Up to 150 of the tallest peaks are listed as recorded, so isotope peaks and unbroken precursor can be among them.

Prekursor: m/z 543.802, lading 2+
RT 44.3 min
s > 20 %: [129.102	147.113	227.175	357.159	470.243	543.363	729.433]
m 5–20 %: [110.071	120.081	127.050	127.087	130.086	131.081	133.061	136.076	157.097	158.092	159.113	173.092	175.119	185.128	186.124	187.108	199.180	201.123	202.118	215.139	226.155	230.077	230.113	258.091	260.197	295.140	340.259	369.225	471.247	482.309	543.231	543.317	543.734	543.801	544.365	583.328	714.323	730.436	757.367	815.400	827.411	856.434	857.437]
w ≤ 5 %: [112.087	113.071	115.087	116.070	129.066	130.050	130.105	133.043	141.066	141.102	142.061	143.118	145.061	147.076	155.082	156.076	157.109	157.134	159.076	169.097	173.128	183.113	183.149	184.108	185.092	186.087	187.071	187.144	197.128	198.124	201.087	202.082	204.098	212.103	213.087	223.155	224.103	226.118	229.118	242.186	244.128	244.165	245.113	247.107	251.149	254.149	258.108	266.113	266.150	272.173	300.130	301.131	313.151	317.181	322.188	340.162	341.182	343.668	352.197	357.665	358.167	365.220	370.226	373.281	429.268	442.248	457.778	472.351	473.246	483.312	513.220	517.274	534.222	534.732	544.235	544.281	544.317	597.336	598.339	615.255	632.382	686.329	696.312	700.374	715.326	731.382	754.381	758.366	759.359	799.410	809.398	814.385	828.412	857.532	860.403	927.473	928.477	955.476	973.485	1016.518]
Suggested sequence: (cam)-DGKPC(cam)VIIK 0.60; alternatively D(cam)GKPC(cam)VIIK 0.30
Source protein: Sodium/potassium-transporting ATPase subunit beta (ATP1B1, G3MWR4) | Protein positions: 171-179 | Precursor neutral mass: 1085.589 Da
Peak annotations, assuming the first: 147.113 [y1+], 260.197 [y2+], 373.281 [y3+], 472.351 [y4+], 632.382 [y5+], 729.433 [y6+], 365.220 [y6++], 857.532 [y7+], 429.268 [y7++], 457.778 [y8++], 230.077 [b2+], 615.255 [b5+], 714.323 [b6+], 357.665 [b6++], 827.411 [b7+], 129.102 [y1-H2O+], 130.086 [y1-NH3+], 242.186 [y2-H2O+], 340.162 [b3-H2O+], 696.312 [b6-H2O+], 809.398 [b7-H2O+], 145.061 [a1+], 202.082 [a2+], 686.329 [a6+], 799.410 [a7+], 543.801 [precursor++], 357.159 [PC(cam)V internal], 470.243 [PC(cam)VI internal], 583.328 [PC(cam)VII internal], 133.043 [immonium C(cam)], 130.105 [y1-H2O+ isotope], 471.247 [PC(cam)VI internal isotope], 715.326 [b6+ isotope], 730.436 [y6+ isotope], 828.412 [b7+ isotope]

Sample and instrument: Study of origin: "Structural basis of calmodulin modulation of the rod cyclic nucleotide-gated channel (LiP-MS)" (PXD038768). The sample originates from Bos taurus. Protein cleavage by trypsin. Fragmentation was carried out by HCD, with Orbitrap Exploris 480 as the instrument.